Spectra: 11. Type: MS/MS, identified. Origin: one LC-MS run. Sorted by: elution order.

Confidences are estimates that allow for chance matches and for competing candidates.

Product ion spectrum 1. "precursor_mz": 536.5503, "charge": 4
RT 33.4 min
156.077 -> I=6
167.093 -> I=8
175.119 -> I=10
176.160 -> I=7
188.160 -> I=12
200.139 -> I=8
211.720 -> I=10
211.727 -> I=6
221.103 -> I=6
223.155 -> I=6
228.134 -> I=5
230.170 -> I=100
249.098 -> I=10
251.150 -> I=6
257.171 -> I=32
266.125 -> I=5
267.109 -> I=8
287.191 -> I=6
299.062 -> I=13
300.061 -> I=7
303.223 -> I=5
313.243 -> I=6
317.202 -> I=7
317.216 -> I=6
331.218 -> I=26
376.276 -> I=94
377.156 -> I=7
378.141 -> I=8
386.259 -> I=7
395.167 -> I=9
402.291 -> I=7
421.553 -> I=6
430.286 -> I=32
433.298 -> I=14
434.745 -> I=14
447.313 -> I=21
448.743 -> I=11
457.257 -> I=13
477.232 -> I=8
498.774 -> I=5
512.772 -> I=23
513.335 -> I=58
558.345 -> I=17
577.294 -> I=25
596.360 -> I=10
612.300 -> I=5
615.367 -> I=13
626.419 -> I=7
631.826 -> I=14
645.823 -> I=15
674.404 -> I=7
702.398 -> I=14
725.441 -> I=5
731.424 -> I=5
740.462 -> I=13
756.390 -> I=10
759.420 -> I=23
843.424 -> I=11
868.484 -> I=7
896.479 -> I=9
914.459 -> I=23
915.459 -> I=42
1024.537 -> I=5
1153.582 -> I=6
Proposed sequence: [TMT6plex]-TVQGSGHQEHINIHK[TMT6plex]
Est. probability: 0.99
Next best: none
Fragment matches:
intact tag: 230.17
y1: 376.28
y2: 513.34
y2(2+): 257.17
b2: 430.29
b1: 331.22
b9(2+): 577.29
b6: 759.42
b8(2+): 512.77
b3: 558.35
b10(2+): 645.82
b5: 702.40
y4: 740.46
b4: 615.37
b7(2+): 448.74
internal EH-18: 249.10
internal HQE: 395.17
b7: 896.48
internal VQ-28: 200.14
internal EH: 267.11
a7: 868.48
a2: 402.29
y3: 626.42
a5: 674.40
internal HQE-18: 377.16
internal HI: 251.15
internal HI-28: 223.16
b9: 1153.58
internal VQ: 228.13
a6: 731.42
b8: 1024.54
a1: 303.22
internal HQ: 266.13

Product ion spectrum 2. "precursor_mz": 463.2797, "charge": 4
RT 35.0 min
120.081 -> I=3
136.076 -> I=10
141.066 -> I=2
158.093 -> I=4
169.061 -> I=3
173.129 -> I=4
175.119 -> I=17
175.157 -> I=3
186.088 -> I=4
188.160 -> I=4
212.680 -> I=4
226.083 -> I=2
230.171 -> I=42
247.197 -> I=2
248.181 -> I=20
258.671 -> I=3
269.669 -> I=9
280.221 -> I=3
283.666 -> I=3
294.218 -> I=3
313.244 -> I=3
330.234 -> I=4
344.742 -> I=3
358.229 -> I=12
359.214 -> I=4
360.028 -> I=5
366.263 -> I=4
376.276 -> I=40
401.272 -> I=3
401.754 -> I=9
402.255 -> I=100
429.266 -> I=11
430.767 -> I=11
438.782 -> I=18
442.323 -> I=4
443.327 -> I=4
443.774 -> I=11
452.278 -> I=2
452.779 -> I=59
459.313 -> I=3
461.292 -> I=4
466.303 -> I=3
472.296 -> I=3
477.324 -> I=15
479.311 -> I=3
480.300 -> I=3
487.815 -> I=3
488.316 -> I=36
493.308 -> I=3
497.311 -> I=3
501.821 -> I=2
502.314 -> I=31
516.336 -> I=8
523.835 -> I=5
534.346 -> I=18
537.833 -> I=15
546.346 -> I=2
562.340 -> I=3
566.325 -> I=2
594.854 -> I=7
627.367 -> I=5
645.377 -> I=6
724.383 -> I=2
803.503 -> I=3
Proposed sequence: [TMT6plex]-K[TMT6plex]TDTVANQGTK[TMT6plex]
Est. probability: 0.99
Next best: none
Fragment matches:
b3(2+): 402.26
b4(2+): 452.78
intact tag: 230.17
y1: 376.28
b5(2+): 502.31
y3: 534.35
b6(2+): 537.83
y2: 477.32
b4-18(2+): 443.77
y3-18: 516.34
b7(2+): 594.85
y4-17: 645.38
internal AN-28: 158.09
internal AN: 186.09
b5-18(2+): 493.31
b1(2+): 294.22
y3-18(2+): 258.67
b3: 803.50
b2(2+): 344.74
y2-18: 459.31

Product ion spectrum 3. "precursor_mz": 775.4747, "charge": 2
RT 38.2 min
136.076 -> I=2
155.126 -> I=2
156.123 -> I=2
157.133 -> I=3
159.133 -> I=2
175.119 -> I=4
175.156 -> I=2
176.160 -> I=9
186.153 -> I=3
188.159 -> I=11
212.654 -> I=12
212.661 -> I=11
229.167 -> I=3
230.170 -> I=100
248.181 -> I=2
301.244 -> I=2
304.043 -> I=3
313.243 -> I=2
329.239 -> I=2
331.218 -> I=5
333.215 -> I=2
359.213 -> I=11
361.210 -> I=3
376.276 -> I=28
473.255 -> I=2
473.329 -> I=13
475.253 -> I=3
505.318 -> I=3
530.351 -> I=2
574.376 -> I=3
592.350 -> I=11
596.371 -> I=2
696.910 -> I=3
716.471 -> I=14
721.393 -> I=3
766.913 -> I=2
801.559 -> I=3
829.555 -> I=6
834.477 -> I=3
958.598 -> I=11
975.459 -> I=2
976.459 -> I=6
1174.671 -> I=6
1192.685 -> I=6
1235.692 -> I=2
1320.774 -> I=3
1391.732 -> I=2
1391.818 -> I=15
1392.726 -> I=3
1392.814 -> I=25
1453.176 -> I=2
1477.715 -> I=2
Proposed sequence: [TMT6plex]-EK[TMT6plex]IESEK[TMT6plex]
Est. probability: 0.98
Next best: none
Fragment matches:
intact tag: 230.17
y1: 376.28
b2: 716.47
y3: 592.35
b1: 359.21
b4: 958.60
b3: 829.56
b6: 1174.67
a1: 331.22
y2: 505.32
y4: 721.39
y5: 834.48
a3: 801.56
y6(2+): 596.37

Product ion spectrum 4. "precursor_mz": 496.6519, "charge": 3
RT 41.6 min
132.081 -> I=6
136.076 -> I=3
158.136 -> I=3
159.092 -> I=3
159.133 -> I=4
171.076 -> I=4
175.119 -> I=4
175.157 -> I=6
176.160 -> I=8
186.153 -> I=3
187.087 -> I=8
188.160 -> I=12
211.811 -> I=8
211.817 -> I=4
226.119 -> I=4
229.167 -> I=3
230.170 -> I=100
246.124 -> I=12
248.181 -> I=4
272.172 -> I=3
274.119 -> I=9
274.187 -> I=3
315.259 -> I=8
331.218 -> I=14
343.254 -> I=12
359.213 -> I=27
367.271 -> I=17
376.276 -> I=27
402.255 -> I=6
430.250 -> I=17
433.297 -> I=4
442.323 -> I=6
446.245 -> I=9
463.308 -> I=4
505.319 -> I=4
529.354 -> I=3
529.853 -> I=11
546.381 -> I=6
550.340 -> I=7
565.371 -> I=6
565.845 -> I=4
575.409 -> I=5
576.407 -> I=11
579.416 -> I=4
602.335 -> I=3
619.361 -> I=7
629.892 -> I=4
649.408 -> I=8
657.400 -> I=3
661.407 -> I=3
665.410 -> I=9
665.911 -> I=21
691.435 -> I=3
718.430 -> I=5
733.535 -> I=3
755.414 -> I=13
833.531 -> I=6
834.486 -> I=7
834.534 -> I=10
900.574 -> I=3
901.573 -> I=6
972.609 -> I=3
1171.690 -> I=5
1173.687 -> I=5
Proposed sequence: [TMT6plex]-EAPIDK[TMT6plex]K[TMT6plex]
Est. probability: 0.95
Next best: none
Fragment matches:
intact tag: 230.17
b1: 359.21
y1: 376.28
b2: 430.25
y2(2+): 367.27
a1: 331.22
b5: 755.41
y5(2+): 529.85
y6(2+): 565.37
a2: 402.26
y2: 733.54

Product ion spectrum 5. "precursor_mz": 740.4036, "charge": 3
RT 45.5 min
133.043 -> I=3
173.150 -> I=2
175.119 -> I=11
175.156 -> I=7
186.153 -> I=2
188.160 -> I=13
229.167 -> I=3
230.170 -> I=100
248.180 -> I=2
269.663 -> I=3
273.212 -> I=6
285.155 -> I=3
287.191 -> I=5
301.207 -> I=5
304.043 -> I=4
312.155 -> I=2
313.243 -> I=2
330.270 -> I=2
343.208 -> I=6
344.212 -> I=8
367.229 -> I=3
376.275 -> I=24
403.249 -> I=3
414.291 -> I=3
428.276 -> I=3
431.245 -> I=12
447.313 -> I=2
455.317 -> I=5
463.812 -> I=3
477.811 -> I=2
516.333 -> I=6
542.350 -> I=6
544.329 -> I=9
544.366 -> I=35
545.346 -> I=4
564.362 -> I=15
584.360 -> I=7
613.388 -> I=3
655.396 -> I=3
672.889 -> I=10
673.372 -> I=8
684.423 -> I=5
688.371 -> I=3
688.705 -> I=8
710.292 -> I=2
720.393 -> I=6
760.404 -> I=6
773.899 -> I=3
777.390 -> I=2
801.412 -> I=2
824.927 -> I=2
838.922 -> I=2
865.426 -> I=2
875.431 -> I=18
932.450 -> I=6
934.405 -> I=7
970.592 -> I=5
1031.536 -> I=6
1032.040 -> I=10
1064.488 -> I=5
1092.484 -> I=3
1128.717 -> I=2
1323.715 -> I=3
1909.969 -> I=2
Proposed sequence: [TMT6plex]-GGSLESDGC[Carbamidomethyl]PK[TMT6plex]EPAK[TMT6plex]
Est. probability: 0.99
Next best: none
Fragment matches:
intact tag: 230.17
y3: 544.37
y1: 376.28
b7: 875.43
y6(2+): 564.36
b3: 431.25
y8(2+): 672.89
b4: 544.33
b2: 344.21
b5: 673.37
internal PK[TMT6plex]E: 584.36
a4: 516.33
b8: 932.45
b6: 760.40
a9: 1064.49
b1: 287.19
b9: 1092.48
y4-18: 655.40
imm C(cam): 133.04
b11(2+): 773.90
a3: 403.25
y2: 447.31

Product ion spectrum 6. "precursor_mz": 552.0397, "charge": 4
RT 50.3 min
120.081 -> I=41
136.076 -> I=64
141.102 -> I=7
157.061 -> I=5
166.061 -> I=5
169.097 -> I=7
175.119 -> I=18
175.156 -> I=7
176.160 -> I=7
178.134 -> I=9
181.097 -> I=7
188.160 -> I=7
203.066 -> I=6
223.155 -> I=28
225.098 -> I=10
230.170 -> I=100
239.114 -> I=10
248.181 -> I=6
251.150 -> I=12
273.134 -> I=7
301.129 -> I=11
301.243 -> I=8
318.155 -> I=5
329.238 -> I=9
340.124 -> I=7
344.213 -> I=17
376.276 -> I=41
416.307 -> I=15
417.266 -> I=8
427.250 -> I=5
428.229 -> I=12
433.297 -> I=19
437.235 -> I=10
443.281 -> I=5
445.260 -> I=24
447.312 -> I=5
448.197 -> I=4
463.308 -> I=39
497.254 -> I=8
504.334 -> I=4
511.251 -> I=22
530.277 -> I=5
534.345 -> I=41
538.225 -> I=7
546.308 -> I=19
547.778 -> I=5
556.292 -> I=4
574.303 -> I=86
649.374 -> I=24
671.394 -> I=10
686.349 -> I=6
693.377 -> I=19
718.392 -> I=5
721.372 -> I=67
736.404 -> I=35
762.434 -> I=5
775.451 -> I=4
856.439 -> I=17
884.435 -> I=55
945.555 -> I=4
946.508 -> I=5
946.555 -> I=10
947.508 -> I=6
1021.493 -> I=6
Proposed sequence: [TMT6plex]-NTEFYHIPTHSDASK[TMT6plex]
Est. probability: 0.99
Next best: none
Fragment matches:
intact tag: 230.17
b3: 574.30
b4: 721.37
imm Y: 136.08
b5: 884.44
imm F: 120.08
y1: 376.28
y3: 534.35
y2: 463.31
y5: 736.40
y2-18(2+): 223.16
b2: 445.26
y4: 649.37
b6(2+): 511.25
a4: 693.38
a3: 546.31
y6-17: 856.44
b1: 344.21
b2-17: 428.23
internal HI: 251.15
internal YH: 301.13
internal HS: 225.10
internal TH: 239.11
y6(2+): 437.24
a2: 417.27
internal YH-28: 273.13
internal PTHSD: 538.23
internal HSD: 340.12
b6: 1021.49
internal SD: 203.07
y5-18: 718.39
b2-18: 427.25
prec-17(4+): 547.78
b3-18: 556.29
internal FYH: 448.20

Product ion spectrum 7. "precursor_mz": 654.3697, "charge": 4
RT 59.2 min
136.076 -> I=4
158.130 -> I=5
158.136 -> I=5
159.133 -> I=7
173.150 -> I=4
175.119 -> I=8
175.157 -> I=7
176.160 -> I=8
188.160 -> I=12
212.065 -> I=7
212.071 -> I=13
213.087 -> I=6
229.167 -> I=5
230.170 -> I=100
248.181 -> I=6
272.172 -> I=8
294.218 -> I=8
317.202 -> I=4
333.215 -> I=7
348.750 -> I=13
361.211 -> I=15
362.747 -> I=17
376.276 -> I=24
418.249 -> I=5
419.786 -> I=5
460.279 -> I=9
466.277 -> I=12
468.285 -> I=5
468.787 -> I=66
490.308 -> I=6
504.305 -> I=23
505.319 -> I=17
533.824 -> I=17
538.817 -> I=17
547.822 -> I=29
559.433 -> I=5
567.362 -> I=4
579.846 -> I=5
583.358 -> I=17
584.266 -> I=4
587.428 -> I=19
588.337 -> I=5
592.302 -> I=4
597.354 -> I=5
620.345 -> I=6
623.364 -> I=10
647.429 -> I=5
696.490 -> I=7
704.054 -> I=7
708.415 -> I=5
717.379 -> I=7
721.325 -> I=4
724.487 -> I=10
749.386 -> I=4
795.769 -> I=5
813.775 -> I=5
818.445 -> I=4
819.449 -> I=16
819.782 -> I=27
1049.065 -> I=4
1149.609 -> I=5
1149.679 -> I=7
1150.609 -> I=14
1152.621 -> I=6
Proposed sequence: [TMT6plex]-MVQEAEK[TMT6plex]YK[TMT6plex]AEDEK[TMT6plex]
Est. probability: 0.90
Next best: none
Fragment matches:
intact tag: 230.17
y1: 376.28
y2: 505.32
b1: 361.21
b2: 460.28
b4: 717.38
a1: 333.22
b12(3+): 704.05
y3: 620.35
b3: 588.34
y4: 749.39
imm Y: 136.08

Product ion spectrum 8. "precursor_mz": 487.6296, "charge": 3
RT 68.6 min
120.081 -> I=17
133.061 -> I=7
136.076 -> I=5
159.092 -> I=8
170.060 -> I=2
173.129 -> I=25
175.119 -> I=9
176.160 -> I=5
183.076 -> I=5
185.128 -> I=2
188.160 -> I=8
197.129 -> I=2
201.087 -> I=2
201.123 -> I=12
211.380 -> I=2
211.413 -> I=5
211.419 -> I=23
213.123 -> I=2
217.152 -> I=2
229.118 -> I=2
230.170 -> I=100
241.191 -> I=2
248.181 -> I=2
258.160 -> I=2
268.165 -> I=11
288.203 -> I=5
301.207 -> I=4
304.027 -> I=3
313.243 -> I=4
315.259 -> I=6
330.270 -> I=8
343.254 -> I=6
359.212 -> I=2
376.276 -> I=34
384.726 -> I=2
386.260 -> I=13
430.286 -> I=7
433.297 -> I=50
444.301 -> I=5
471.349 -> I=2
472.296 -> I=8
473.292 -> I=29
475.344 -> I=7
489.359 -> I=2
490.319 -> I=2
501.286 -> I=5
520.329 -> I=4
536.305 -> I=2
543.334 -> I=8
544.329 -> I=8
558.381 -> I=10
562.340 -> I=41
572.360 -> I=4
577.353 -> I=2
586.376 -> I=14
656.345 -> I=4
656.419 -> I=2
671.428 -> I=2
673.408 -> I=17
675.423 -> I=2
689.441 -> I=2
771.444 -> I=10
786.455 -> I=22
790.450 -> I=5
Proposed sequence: [Acetyl]-ASLK[TMT6plex]DLEGK[TMT6plex]
Est. probability: 0.99
Next best: none
Fragment matches:
intact tag: 230.17
y2: 433.30
y3: 562.34
y1: 376.28
b5: 786.46
internal SLK[TMT6plex]D: 673.41
internal LK[TMT6plex]D: 586.38
internal SLK[TMT6plex]: 558.38
y3-18: 544.33
y5: 790.45
b2-18: 183.08
y4: 675.42
b4: 671.43
y2(2+): 217.15
b5-18(2+): 384.73
b2: 201.09

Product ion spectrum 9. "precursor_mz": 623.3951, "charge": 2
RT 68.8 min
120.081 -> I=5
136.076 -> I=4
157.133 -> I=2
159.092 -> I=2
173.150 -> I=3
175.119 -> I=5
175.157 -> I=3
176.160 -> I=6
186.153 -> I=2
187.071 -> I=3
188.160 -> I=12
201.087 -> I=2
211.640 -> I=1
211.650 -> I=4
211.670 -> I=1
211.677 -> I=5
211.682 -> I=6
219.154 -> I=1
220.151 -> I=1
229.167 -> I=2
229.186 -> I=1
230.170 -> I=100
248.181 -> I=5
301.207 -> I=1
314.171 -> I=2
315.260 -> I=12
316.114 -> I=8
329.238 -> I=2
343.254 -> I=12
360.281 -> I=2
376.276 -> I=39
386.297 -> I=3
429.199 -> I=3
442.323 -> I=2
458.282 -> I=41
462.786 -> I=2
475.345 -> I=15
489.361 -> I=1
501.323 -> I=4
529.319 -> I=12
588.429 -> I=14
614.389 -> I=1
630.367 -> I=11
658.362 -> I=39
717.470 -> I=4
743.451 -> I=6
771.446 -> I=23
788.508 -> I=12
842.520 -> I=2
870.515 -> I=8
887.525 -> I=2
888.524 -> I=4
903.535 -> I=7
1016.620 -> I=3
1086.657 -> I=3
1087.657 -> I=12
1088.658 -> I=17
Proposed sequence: [TMT6plex]-LDAELVK[TMT6plex]
Est. probability: 0.99
Next best: none
Fragment matches:
intact tag: 230.17
b2: 458.28
y1: 376.28
b4: 658.36
b5: 771.45
y2: 475.35
y3: 588.43
a1: 315.26
b3: 529.32
b1: 343.25
y5: 788.51
a4: 630.37
b6: 870.52
internal DAE: 316.11
y6: 903.54
a5: 743.45
y4: 717.47
a3: 501.32
internal DA: 187.07
internal DAEL: 429.20
a6: 842.52
internal AE: 201.09
internal AEL: 314.17
prec-18(2+): 614.39

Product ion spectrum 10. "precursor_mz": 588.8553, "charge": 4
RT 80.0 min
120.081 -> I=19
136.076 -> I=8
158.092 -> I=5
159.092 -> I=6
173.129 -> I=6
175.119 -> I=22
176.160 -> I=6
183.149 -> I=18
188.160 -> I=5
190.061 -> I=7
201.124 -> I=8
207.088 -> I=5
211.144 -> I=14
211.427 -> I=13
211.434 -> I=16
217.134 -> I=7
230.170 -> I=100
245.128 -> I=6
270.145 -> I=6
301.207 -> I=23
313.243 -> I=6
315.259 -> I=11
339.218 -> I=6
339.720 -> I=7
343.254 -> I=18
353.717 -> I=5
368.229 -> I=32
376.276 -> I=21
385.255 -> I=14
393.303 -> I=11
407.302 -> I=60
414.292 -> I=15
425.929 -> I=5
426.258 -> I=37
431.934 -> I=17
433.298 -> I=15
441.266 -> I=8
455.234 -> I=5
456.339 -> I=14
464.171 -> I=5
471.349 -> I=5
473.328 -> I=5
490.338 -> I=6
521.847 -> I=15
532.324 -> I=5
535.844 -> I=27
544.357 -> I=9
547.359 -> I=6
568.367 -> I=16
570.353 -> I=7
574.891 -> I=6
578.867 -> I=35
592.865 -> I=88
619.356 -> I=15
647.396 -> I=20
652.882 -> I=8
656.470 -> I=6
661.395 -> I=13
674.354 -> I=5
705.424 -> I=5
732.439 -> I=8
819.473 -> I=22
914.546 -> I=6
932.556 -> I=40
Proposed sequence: [TMT6plex]-IIK[TMT6plex]PC[Carbamidomethyl]NHVLSLSFPIR
Est. probability: 0.99
Next best: none
Fragment matches:
intact tag: 230.17
b6(2+): 592.87
b3(2+): 407.30
y8: 932.56
y3-17: 368.23
b5(2+): 535.84
y7: 819.47
y1: 175.12
imm F: 120.08
internal PI-28: 183.15
b1: 343.25
y5: 619.36
internal PI: 211.14
y3: 385.26
b2: 456.34
b7(2+): 661.40
a1: 315.26
internal LS: 201.12
b7-17(2+): 652.88
b7(3+): 441.27
y6: 732.44
internal FP-28: 217.13
internal LS-28: 173.13
internal FP: 245.13
y8-18: 914.55
internal IK[TMT6plex]: 471.35
y1-17: 158.09
y4: 532.32

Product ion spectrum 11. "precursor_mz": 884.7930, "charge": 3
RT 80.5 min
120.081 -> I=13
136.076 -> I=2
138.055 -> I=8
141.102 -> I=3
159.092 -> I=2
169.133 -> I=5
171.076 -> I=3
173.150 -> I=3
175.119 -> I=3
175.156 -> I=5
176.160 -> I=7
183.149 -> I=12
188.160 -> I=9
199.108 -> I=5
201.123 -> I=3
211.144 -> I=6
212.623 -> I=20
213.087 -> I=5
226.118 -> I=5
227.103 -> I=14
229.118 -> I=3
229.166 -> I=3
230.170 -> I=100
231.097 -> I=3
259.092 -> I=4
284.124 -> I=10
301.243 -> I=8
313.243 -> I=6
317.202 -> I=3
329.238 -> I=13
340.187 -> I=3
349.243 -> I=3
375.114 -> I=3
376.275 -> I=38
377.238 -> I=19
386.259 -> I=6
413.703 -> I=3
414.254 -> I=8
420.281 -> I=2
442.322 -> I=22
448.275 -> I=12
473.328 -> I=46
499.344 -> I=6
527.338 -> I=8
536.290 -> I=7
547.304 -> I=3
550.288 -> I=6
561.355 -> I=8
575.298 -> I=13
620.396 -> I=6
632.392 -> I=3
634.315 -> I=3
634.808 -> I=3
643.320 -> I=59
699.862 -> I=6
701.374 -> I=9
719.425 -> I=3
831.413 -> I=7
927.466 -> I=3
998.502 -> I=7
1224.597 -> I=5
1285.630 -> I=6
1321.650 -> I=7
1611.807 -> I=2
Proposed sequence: [TMT6plex]-SRPQTGNEADLFDSGDIFPK[TMT6plex]
Est. probability: 0.90
Next best: none
Fragment matches:
intact tag: 230.17
b10(2+): 643.32
y2: 473.33
y1: 376.28
imm F: 120.08
b10: 1285.63
y3: 620.40
b8(2+): 550.29
b11(2+): 699.86
b10-18(2+): 634.32
internal DSGD: 375.11
b1: 317.20
y15(2+): 927.47
b10-17(2+): 634.81
Likely also present: [TMT6plex]-FAPPEAPEPWSGVR [z=2] - y1 175.12, b2 448.28, y6 701.37, y9 998.50, y11 1224.60, y12 1321.65

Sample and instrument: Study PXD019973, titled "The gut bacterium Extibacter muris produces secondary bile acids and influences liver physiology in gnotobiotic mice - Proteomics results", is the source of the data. The sample is from Mus musculus. Sample details: material: liver. Digestion was done with trypsin. Instrument = Q Exactive HF.